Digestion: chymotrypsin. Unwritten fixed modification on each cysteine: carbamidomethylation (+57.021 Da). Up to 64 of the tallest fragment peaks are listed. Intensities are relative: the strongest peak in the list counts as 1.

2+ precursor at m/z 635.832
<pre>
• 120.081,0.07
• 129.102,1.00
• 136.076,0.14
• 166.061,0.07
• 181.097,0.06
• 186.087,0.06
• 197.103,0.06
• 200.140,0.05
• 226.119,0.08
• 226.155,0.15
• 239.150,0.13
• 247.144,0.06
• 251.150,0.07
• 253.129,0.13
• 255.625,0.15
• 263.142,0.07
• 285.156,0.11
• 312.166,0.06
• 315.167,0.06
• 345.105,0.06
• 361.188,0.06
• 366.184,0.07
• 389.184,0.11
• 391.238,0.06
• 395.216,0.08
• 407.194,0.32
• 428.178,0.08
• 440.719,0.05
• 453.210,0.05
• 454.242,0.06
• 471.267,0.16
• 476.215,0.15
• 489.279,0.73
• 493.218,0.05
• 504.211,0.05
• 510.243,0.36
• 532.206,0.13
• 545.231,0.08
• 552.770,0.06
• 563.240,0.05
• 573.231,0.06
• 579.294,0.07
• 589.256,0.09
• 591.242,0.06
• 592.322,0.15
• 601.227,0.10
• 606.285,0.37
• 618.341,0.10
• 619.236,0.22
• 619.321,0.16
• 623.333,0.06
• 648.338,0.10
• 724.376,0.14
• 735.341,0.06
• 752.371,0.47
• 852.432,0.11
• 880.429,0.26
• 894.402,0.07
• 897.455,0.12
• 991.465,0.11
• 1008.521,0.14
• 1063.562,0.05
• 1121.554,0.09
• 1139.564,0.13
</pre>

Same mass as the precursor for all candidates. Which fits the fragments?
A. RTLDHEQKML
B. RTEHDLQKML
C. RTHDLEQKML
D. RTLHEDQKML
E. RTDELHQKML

C, sequence RTHDLEQKML. The counts of b and y ions that match are 10 for A, 7 for B, 12 for C, 7 for D and 7 for E.

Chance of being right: 99%
Annotation:
752.371  b6
510.243  b4
880.429  b7
1008.521  b8
724.376  a6
1139.564  b9
852.432  a7
648.338  y5
1121.554  b9-H2O
395.216  b3
263.142  y2
623.333  b5
391.238  y3
735.341  b6-NH3
312.166  b5++
440.719  b7++
493.218  b4-NH3